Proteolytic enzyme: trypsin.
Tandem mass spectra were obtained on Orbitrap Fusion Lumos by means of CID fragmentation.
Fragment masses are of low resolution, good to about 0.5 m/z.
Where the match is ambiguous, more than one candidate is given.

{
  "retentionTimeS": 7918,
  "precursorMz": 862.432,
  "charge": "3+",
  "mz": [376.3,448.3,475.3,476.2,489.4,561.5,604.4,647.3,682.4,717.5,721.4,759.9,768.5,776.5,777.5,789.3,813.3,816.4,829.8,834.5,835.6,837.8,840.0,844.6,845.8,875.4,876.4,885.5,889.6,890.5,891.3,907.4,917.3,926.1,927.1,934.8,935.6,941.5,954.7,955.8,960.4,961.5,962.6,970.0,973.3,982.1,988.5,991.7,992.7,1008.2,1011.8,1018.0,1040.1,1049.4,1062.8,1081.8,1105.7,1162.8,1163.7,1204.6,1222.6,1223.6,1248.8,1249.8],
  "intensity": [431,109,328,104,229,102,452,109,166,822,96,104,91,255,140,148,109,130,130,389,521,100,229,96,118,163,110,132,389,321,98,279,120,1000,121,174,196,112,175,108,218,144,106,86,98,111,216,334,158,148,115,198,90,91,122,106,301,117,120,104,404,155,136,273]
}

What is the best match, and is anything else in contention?
WGGQEYSVTTLSEDDTVLDLK[TMT6plex], 99%

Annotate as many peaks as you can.
376.3 (y1) | 489.4 (y2) | 604.4 (y3) | 682.4 (y10^2) | 717.5 (y4) | 721.4 (b6) | 768.5 (b14-18^2) | 816.4 (y5) | 840.0 (y13^2) | 885.5 (b16^2) | 889.6 (y14^2) | 907.4 (b8) | 926.1 (b17-18^2) | 991.7 (b18^2) | 1040.1 (b19-18^2) | 1105.7 (b20^2) | 1204.6 (b11-18) | 1222.6 (b11) | 1223.6 (b11 M+1)

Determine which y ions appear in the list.
y1, y2, y3, y4, y5, y10, y13 and y14.

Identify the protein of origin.
Ubiquitin-like domain-containing CTD phosphatase 1 (UBLCP1, Q8WVY7), residues 9 to 29.

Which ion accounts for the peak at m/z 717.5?
The signal at m/z 717.5 is annotated y4: the last 4 residues (LDLK), charge 1+.